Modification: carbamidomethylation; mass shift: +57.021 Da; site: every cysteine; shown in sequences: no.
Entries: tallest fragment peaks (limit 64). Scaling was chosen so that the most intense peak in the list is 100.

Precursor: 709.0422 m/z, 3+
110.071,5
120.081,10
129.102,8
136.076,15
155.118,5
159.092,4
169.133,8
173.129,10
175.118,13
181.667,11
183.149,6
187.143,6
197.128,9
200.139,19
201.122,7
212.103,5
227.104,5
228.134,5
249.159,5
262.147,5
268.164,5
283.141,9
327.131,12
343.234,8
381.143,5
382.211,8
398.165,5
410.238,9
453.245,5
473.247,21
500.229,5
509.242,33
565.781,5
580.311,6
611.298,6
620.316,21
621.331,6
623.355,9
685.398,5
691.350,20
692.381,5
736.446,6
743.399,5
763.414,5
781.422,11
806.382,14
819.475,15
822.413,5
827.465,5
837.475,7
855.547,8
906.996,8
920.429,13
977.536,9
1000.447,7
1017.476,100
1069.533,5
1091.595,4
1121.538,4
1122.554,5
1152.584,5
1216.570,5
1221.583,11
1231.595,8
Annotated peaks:
175.118,y1
473.247,y5
620.316,y6
691.350,y7
806.382,y8
920.429,y9
1017.476,y10
509.242,y10²⁺
565.781,y11²⁺
1231.595,y12
906.996,y18²⁺
781.422,b9
1000.447,y10-NH3
500.229,y10-H2O²⁺
763.414,b9-H2O
977.536,b11-H2O
1091.595,b12-NH3
228.134,a3
212.103,PN internal
283.141,PGQ internal
327.131,PND internal
382.211,PGQV internal
398.165,PNDA internal
453.245,PGQVA internal
120.081,immonium F
Candidate: ASPGQVAGLITLPNDAFGGSPR - 0.99
Calculated mass: 2124.0964 Da
Mass error: +4.0 ppm
Intensity explained: 56%
Bond coverage: 11 of 21
Protein: PPE family protein PPE2 (PPE2, P9WI47)
Taxon: Mycobacterium tuberculosis
Residues whose order the peaks leave open: A1-G4, Q5-L9, G18-P21

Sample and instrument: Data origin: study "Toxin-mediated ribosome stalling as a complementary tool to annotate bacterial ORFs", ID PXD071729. Sample species: Mycobacterium tuberculosis H37Rv. Protein cleavage by trypsin. What were the spectra measured on? Orbitrap Eclipse.